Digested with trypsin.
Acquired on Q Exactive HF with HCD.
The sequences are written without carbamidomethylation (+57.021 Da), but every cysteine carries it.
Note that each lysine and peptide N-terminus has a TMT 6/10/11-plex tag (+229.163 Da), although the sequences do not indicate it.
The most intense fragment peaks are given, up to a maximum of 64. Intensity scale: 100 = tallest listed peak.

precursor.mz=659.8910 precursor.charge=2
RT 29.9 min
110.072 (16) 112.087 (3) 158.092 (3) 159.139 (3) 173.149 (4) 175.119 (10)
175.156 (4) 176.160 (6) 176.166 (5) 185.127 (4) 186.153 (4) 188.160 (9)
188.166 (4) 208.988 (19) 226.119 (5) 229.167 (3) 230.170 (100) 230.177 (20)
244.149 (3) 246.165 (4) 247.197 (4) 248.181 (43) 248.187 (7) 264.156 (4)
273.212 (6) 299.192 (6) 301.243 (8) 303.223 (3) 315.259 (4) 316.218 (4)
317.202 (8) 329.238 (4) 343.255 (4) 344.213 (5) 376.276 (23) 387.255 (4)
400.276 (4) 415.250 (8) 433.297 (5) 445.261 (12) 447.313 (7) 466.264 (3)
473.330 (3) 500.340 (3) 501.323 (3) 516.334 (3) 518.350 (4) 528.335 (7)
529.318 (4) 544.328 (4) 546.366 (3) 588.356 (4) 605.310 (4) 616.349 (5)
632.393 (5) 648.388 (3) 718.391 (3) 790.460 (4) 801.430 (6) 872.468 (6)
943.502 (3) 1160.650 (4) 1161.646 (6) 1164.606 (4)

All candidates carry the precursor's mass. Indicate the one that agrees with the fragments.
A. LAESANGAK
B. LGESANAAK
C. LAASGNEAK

Answer: B
In terms of matched b and y ions, the counts are 5 for A, 12 for B and 5 for C.

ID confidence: secure
Identified fragments: cleaved tag (230.170), a1+ (315.259), b1+ (343.255), y1+ (376.276), b2+ (400.276), y2+ (447.313), y3-H2O+ (500.340), a3+ (501.323), y3+ (518.350), b3+ (529.318), a4+ (588.356), b4+ (616.349), y4+ (632.393), y6+ (790.460), b6+ (801.430), b7+ (872.468), b8+ (943.502)